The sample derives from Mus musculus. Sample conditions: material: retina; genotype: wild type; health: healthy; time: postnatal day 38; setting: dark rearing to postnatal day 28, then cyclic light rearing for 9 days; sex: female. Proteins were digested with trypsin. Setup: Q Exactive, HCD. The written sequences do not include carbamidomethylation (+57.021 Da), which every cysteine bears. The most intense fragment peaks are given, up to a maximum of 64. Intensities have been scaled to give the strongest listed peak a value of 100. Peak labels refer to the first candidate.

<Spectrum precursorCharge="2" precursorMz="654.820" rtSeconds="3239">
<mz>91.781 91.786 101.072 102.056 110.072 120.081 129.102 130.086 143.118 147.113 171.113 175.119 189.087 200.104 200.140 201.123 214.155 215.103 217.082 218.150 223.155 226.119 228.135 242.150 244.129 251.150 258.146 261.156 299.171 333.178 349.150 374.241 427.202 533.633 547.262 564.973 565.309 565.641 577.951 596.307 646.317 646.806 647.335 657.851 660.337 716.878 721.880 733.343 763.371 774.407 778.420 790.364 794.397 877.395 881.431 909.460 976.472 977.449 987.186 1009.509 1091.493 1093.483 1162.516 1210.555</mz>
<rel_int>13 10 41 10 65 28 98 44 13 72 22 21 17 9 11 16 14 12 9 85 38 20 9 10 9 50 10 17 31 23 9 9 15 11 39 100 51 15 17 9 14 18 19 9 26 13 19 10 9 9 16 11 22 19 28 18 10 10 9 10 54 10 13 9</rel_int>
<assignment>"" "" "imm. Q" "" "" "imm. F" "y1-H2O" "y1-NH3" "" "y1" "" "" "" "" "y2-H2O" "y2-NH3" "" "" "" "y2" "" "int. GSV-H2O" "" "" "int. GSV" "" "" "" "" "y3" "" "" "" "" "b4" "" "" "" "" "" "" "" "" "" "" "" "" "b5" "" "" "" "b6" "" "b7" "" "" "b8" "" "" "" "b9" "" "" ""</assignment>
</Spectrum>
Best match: RFQDWGSVDAK (0.99)
Modified residues: none
Formula: C58H85N17O18
Share of listed intensity explained: 40%
Order not fixed by the main ion series: R1-D4